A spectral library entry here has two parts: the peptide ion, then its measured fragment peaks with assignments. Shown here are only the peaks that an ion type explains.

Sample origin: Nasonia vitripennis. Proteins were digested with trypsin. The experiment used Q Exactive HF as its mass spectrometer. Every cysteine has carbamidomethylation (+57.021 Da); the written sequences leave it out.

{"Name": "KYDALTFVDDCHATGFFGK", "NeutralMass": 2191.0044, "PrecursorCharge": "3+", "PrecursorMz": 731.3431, "x": [204.134, 300.156, 350.134, 351.202, 407.191, 432.722, 512.734, 555.292, 591.315, 656.338, 692.355, 727.377, 750.824, 801.355, 839.432, 864.439, 950.934, 1024.461, 1168.546, 1254.526, 1353.585, 1500.653], "I": [0.98, 0.33, 0.48, 0.75, 0.38, 0.34, 0.40, 0.47, 0.33, 0.90, 0.38, 1.00, 0.34, 0.58, 0.35, 0.49, 0.40, 0.45, 0.39, 0.80, 0.51, 0.41], "ann": ["y2", "internal DAL", "internal YDA", "y3", "b3", "y8++", "y9++", "y5", "b5", "y6", "b6", "y7", "y13++", "y14++", "b7", "y8", "y17++", "y9", "b10", "y11", "y12", "y13"]}
Estimated probability: 0.99